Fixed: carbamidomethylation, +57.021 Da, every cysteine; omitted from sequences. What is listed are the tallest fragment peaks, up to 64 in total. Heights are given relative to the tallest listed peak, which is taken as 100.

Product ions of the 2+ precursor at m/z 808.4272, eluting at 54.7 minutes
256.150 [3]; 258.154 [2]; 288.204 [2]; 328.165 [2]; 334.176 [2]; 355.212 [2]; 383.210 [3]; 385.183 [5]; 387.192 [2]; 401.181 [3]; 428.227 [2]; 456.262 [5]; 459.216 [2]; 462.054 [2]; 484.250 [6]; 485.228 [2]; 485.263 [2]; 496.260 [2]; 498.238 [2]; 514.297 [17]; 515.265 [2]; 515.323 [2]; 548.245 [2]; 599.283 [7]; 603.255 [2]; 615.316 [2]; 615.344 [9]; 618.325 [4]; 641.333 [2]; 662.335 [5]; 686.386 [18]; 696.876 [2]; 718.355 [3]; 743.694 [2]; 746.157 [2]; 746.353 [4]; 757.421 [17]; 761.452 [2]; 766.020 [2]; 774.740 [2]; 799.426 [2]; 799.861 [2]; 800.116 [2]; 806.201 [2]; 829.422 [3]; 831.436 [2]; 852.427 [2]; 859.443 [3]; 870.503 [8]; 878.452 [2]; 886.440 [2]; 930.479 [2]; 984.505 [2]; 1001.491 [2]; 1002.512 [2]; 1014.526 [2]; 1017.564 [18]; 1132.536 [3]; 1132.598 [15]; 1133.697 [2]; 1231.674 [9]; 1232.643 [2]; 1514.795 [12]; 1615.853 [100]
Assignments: 288.204 y2; 514.297 y4; 615.344 y5; 686.386 y6; 757.421 y7; 870.503 y8; 1017.564 y9; 1132.598 y10; 1231.674 y11; 1514.795 y13; 385.183 b3; 484.250 b4; 599.283 b5; 746.353 b6; 859.443 b7; 930.479 b8; 1001.491 b9; 456.262 a4; 718.355 a6; 831.436 a7; 799.426 parent-H2O++; 1615.853 parent; 401.181 int. WVD; 498.238 int. PWVD; 548.245 int. WVDF
Candidate: TPWVDFLAATPEIR (99%)
Modified residues: none
Theoretical neutral mass: 1614.8406 Da
Error: -0.5 ppm
Explained intensity: 76%
Bond coverage: 10 of 13
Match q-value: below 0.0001
Taxon: Caulobacter vibrioides

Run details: Sample species: Caulobacter vibrioides NA1000. The sample: strain: NA1000; medium: PYE. The proteins had been digested by trypsin. MS instrument: timsTOF Pro.